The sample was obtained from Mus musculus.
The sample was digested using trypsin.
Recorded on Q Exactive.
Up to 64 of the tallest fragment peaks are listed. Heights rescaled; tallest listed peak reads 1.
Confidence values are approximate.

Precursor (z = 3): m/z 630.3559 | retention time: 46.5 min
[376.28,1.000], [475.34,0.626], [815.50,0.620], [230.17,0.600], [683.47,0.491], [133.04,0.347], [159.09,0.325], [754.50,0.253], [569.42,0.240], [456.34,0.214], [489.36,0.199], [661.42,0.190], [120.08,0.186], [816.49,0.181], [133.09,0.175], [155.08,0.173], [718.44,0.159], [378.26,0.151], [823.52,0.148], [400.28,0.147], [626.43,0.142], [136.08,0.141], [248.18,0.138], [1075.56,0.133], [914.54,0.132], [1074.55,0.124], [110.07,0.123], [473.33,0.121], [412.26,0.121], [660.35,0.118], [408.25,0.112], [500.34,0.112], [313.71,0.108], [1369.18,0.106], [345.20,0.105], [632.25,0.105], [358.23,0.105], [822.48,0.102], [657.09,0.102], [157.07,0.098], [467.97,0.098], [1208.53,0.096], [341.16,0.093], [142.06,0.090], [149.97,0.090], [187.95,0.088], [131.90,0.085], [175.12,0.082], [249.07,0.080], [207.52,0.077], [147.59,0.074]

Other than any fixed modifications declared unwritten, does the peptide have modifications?
Yes. Mods: a TMT 6/10/11-plex tag on the N-terminus, carbamidomethylation on C6, carbamidomethylation on C7 and a TMT 6/10/11-plex tag on K12.

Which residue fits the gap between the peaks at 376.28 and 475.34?
Observed difference: 99.06. Matching residue: valine (V). Residue mass: 99.07.

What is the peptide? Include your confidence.
(+229.16)-ILLNAC(+57.02)C(+57.02)PGWVK(+229.16) (confidence 0.99)

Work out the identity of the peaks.
y1+ (376.28), y2+ (475.34), y5+ (815.50), whole tag (230.17), b4+ (683.47), imm C(cam) (133.04), imm W (159.09), b5+ (754.50), b3+ (569.42), b2+ (456.34), y3+ (661.42), internal PG (155.08), y4+ (718.44), b6+ (914.54), y5++ (408.25), internal PGW (341.16)

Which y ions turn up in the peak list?
y1, y2, y3, y4 and y5.

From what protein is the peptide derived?
Carbonyl reductase [NADPH] 3 (Cbr3, Q8K354), residues 221 to 232.

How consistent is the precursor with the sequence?
The computed m/z is 630.3562; the error is therefore -0.5 ppm.